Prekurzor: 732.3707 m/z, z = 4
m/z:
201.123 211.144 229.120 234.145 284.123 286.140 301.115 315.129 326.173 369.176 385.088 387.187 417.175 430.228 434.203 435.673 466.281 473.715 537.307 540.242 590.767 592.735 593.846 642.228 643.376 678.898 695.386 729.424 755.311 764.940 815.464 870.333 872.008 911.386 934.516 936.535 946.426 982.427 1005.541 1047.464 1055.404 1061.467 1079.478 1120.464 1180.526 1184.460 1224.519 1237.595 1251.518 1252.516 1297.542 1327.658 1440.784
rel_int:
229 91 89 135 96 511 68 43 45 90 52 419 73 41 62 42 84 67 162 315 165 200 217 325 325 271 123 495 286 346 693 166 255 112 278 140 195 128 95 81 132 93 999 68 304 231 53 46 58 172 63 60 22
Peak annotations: 201.123 [internal ID-28], 229.120 [internal ID], 286.140 [internal IDG], 301.115 [internal DGQ], 315.129 [internal GQE], 435.673 [b8(2+)], 466.281 [y4], 537.307 [y9(2+)], 592.735 [b11(2+)], 593.846 [y10(2+)], 642.228 [b6], 643.376 [y11(2+)], 678.898 [y12(2+)], 729.424 [y13(2+)], 755.311 [b7], 764.940 [y14(2+)], 815.464 [y15(2+)], 870.333 [b8], 872.008 [y16(2+)], 936.535 [y17(2+)], 1055.404 [b10], 1120.464 [b11-64], 1184.460 [b11], 1297.542 [b12]
Candidate: HM(ox)DGGQIDGQEITATAVLAPWPRPPPR
Confidence: high, 99%
Alternative assignments: none in contention
Modifications: oxidation on M2
Elemental formula: C128H200N38O39S
Calculated monoisotopic mass: 2925.4556 Da
Explained intensity: 55%
Species: Mus musculus
Order taken from the database: H1-Q6, G9-Q10, A19-R23, P24-R27

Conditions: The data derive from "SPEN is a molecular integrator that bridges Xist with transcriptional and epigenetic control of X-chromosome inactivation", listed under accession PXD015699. Sample species: Mus musculus. Sample conditions: material: nuclear extract; extract: GFP-trap immunoprecipitate. The protein sample was treated with trypsin for digestion. MS2 spectra: HCD, acquired on Q Exactive HF-X.